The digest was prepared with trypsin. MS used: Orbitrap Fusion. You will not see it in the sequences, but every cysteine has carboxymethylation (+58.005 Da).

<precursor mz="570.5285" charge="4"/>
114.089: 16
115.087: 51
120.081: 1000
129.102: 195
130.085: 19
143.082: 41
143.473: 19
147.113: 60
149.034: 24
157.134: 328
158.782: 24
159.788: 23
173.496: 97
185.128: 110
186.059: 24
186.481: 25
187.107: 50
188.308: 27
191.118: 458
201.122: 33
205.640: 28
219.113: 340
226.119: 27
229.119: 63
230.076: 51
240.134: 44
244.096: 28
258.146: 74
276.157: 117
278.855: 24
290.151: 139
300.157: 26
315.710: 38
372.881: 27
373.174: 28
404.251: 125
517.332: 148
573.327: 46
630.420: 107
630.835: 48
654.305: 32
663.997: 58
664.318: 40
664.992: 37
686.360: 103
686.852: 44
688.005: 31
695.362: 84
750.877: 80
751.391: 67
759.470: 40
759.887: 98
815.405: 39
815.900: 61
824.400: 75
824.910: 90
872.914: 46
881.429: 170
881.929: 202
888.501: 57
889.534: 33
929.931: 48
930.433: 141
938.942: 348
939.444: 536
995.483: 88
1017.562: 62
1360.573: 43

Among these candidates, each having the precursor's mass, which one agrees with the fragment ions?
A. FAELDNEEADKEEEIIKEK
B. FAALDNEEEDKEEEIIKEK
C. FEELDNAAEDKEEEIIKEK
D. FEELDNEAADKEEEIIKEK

B, peptide FAALDNEEEDKEEEIIKEK.

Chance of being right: 0.99
Peak annotations:
m/z 115.087: int AA-CO
m/z 120.081: imm. F
m/z 129.102: y1-H2O
m/z 130.085: y1-NH3
m/z 143.082: int AA
m/z 147.113: y1
m/z 157.134: int AL-CO
m/z 185.128: int AL
m/z 191.118: a2
m/z 201.122: int LD-CO
m/z 219.113: b2
m/z 229.119: int LD
m/z 230.076: int DN
m/z 258.146: y2-H2O
m/z 276.157: y2
m/z 290.151: b3
m/z 300.157: int ALD
m/z 315.710: y5^2+
m/z 373.174: int EDK
m/z 404.251: y3
m/z 517.332: y4
m/z 573.327: y9^2+
m/z 630.420: y5
m/z 630.835: y10^2+
m/z 663.997: y16^3+
m/z 686.360: y11-H2O^2+
m/z 686.852: y11-NH3^2+
m/z 695.362: y11^2+
m/z 750.877: y12-H2O^2+
m/z 759.470: y6
m/z 759.887: y12^2+
m/z 815.405: y13-H2O^2+
m/z 815.900: y13-NH3^2+
m/z 824.400: y13^2+
m/z 872.914: y14-NH3^2+
m/z 881.429: y14^2+
m/z 881.929: y14^2+ 13C
m/z 888.501: y7
m/z 929.931: b16-NH3^2+
m/z 930.433: y15-NH3^2+
m/z 938.942: y15^2+
m/z 939.444: y15^2+ 13C
m/z 995.483: y16^2+
m/z 1017.562: y8